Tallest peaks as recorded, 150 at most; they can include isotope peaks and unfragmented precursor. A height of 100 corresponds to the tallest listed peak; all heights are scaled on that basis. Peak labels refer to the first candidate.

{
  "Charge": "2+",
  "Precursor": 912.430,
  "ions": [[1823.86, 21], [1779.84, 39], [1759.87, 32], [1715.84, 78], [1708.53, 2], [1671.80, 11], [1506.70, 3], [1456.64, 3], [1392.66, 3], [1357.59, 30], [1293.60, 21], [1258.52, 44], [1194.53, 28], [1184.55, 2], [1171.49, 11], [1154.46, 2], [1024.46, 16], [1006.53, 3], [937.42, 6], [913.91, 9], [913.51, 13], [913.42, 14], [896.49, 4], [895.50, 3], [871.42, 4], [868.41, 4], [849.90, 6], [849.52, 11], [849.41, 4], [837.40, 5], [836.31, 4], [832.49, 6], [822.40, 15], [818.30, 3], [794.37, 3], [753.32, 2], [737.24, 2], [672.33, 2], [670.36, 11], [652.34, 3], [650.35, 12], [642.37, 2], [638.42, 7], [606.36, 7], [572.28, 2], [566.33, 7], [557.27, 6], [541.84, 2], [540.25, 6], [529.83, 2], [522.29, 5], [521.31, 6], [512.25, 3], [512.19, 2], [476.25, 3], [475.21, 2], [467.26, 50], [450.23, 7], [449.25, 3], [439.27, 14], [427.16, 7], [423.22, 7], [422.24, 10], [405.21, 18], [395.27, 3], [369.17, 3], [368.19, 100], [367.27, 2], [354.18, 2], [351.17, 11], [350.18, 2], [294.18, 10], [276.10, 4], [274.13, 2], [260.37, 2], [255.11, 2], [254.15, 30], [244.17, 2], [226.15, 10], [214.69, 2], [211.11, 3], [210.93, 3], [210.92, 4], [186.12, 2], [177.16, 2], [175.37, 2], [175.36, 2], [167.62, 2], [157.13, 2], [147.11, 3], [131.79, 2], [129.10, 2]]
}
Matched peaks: 129.10 = y1-H2O | 147.11 = y1 | 226.15 = a2 | 254.15 = b2 | 294.18 = y2 | 350.18 = b3-H2O | 351.17 = b3-NH3 | 368.19 = b3 | 405.21 = y3-H2O | 423.22 = y3 | 439.27 = a4 | 449.25 = b4-H2O | 450.23 = b4-NH3 | 467.26 = b4 | 522.29 = y4 | 566.33 = b5 | 650.35 = y5 | 822.40 = y7 | 937.42 = y8 | 1024.46 = y9 | 1154.46 = y10-NH3 | 1171.49 = y10 | 1194.53 = y11-CH4SO | 1258.52 = y11 | 1293.60 = y12-CH4SO | 1357.59 = y12 | 1392.66 = y13-CH4SO | 1506.70 = y14-CH4SO
Best candidate: [Delta:H(2)C(2)]-INNVVSM[Oxidation]SDGDQVEFK (strong)
Modifications: an acetaldehyde adduct on the N-terminus and oxidation on M7; Monoisotopic mass: 1822.8407 Da; Share of listed intensity explained: 53%; Bond coverage: 13 of 15; Protein: Uncharacterized protein (NVIE_016740, A0A060HS03); Neutral mass: 1822.845 Da

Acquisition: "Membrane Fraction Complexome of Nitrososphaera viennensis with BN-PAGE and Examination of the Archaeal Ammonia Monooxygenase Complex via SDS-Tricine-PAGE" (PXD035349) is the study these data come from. Taxon: Nitrososphaera viennensis EN76. Sample conditions: strain: EN76; material: membrane fraction; medium: freshwater medium with ammonium chloride and pyruvate; setting: continuous bioreactor culture; extract: n-dodecyl-beta-D-maltoside solubilised membrane proteins, gel bands. The protease used was trypsin. The experiment used Q Exactive HF as its mass spectrometer. Fragment peaks have been charge-reduced to 1+ wherever their charge could be determined.